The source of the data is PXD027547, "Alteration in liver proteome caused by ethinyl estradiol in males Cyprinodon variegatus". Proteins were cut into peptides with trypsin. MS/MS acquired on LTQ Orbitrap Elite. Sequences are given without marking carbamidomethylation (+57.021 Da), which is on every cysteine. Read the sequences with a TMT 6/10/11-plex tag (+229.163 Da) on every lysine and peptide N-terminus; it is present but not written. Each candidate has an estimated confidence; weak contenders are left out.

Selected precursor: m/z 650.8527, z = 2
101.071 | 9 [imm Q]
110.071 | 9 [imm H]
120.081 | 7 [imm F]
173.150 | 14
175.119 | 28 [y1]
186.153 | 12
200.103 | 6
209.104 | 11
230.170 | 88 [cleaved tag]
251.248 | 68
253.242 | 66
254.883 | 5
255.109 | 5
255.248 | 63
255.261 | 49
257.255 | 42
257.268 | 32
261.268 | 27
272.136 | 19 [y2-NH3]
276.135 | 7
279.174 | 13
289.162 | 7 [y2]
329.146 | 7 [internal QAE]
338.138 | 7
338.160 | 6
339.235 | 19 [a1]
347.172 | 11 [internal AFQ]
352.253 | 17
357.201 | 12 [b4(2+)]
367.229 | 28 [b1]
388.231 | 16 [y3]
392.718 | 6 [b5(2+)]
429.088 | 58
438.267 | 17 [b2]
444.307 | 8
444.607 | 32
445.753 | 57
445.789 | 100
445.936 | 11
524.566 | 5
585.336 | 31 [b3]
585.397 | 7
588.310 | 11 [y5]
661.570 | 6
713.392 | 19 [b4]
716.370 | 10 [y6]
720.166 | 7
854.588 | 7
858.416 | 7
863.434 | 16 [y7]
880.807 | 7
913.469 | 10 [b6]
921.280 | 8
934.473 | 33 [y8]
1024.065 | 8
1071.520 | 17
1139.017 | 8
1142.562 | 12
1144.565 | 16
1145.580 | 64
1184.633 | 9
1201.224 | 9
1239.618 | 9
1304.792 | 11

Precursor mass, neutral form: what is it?
1299.691 Da. Working: subtract the proton mass 1.00728 from the m/z, then multiply by 2.

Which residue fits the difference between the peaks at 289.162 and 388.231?
Gap of 99.069 observed, consistent with residue mass 99.068 for valine (V).

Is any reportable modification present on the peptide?
No, none to report.

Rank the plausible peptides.
HAFQAEVNR
Confidence: almost certain
Competing matches: -